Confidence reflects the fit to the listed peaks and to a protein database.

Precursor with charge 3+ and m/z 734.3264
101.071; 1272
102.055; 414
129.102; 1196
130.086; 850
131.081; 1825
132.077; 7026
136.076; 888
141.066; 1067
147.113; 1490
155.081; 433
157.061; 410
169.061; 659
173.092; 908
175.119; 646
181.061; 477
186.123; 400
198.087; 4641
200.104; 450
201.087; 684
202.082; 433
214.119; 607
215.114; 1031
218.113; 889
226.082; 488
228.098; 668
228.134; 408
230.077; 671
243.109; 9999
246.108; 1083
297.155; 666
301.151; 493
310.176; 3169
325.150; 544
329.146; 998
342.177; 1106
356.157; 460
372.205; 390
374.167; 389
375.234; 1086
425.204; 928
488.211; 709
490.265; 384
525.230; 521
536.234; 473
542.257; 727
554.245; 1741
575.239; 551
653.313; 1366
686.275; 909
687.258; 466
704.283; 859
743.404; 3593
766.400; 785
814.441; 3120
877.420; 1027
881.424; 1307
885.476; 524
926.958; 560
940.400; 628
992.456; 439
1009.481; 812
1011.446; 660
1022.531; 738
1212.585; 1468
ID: (+57.02)-TSQNSELNNM(+15.99)QDLVEDYK (prob. 0.70); alternatively other (prob. 0.30)
Neutral mass: 2199.957 Da
Peak assignments: 101.07 -> imm. Q; 102.06 -> imm. E; 129.10 -> y1-18; 130.09 -> y1-17; 131.08 -> a1; 136.08 -> imm. Y; 147.11 -> y1; 218.11 -> a2; 228.10 -> b2-18; 246.11 -> b2; 310.18 -> y2; 342.18 -> int(LNN); 356.16 -> b3-18; 374.17 -> b3; 425.20 -> y3; 488.21 -> b4; 536.23 -> y4-18; 554.25 -> y4; 575.24 -> b5; 653.31 -> y5; 686.28 -> b6-18; 687.26 -> b6-17; 704.28 -> b6; 766.40 -> y6; 881.42 -> y7; 992.46 -> y8-17; 1009.48 -> y8

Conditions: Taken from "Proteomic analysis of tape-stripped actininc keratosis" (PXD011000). Sample from Homo sapiens. Tape-stripped stratum corneum; RapiGest extraction with sonication and heating, TCEP reduction, iodoacetamide alkylation, trypsin digestion, Oasis HLB desalting; label-free LC-MS/MS on Q Exactive. Conditions of this sample: material: skin stratum corneum (tape strip); clinical group: normal skin. Protein digestion was performed with trypsin. The fragmentation method was HCD, and the measurements were made on Q Exactive.